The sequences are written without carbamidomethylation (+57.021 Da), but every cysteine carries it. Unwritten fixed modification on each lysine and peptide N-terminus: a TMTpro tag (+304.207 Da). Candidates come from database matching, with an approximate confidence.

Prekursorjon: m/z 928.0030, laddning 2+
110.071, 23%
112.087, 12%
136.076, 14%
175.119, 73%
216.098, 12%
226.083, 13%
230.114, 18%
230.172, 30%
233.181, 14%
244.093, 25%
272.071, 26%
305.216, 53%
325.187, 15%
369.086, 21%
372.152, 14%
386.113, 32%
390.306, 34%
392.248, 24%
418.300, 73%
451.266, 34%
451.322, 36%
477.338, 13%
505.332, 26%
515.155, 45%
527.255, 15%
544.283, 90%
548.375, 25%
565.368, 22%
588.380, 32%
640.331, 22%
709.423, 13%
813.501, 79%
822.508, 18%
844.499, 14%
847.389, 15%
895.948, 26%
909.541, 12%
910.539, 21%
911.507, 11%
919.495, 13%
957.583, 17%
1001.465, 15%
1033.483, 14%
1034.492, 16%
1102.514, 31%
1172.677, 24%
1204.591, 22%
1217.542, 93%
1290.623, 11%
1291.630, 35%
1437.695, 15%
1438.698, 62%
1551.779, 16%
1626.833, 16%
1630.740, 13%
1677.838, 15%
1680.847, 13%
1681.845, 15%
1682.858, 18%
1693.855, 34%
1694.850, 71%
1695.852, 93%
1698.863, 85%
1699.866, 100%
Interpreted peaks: 112.087 immonium R-NH3 | 175.119 y1 | 305.216 whole tag | 390.306 a1 | 418.300 b1 | 527.255 y5-NH3 | 544.283 y5 | 565.368 b2 | 709.423 b4 | 822.508 b5 | 847.389 y8 | 909.541 b6 | 919.495 prec-NH3^2 | 1033.483 y10 | 1034.492 y10 13C | 1290.623 y13 | 1437.695 y14 | 1680.847 b14 | 1681.845 b14 13C | 1682.858 b14 13C2
Best match: LFSGLSVSSEGPSQR (confidence 0.99)
Modifications: only the fixed ones | Formula: C74[13C]7H132N20[15N]2O27 | Monoisotopic mass: 1853.9808 Da | Precursor error: +5.7 ppm | Explained intensity: 28% | Backbone bonds with an ion: 8 of 14 | Protein match: Disks large-associated protein 5 (DLGAP5, Q15398) | Protein positions: 622-636 | Organism: Homo sapiens | Precursor neutral mass: 1853.991 Da | Order not fixed by the main ion series: S3-G4, S8-E10, G11-Q14

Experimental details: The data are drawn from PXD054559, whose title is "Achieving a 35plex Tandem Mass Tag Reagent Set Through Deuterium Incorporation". The sample derives from Homo sapiens. Sample details: material: cells. The sample was digested using trypsin. The peptide ions were fragmented by HCD.